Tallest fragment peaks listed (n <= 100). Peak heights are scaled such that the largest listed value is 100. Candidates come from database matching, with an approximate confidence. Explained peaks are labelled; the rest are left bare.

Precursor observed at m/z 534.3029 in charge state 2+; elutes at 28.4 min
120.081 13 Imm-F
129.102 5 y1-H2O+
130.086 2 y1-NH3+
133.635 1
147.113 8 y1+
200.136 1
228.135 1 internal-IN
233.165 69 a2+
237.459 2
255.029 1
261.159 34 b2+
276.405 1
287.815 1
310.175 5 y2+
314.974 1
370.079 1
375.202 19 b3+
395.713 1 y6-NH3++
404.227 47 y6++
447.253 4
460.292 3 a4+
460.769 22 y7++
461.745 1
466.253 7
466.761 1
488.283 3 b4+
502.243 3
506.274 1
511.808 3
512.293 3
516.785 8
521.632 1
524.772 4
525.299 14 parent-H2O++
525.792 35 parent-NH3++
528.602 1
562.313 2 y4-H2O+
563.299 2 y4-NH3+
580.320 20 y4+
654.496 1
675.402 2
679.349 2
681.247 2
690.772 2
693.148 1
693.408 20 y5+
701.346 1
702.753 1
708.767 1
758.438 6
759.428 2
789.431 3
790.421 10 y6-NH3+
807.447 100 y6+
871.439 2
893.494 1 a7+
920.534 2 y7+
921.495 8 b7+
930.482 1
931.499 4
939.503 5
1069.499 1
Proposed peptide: FINLNRYK
Probability: 0.99
Also possible: n/a
Modifications: none
Theoretical neutral mass: 1066.5924 Da
Precursor error: -1.0 ppm
Backbone bonds with an ion: 6 of 7
Precursor neutral mass: 1066.591 Da

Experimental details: Experimental condition: run type: standard. Precursor fragmentation: HCD. Origin: chemical peptide synthesis.